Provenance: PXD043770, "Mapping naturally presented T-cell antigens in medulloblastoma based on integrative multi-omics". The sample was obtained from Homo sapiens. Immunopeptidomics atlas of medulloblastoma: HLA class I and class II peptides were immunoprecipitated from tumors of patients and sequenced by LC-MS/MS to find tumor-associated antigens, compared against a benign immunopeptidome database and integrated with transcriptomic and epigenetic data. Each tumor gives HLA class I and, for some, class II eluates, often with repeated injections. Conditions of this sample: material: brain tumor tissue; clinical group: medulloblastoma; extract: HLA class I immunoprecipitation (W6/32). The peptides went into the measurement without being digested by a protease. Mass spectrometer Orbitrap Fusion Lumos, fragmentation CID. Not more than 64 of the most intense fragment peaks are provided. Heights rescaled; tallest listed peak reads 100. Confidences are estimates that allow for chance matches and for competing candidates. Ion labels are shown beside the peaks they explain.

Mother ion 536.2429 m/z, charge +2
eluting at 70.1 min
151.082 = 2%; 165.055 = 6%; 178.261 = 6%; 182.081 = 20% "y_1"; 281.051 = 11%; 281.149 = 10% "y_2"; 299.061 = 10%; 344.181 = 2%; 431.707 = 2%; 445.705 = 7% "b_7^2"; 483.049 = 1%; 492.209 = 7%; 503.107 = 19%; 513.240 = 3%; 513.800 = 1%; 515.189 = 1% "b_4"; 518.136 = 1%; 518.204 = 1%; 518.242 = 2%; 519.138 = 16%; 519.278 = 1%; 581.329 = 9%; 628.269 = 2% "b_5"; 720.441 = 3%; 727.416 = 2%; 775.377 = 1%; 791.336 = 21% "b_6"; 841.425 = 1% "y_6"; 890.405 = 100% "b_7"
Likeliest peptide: DDFHIYVY
Confidence: high
Also possible: none
Formula: C52H66N10O15
Monoisotopic mass: 1070.4709 Da
Matched intensity: 60%
Cleavages seen: 5 of 7
Measured neutral mass: 1070.471 Da
Residues whose order the peaks leave open: F3-H4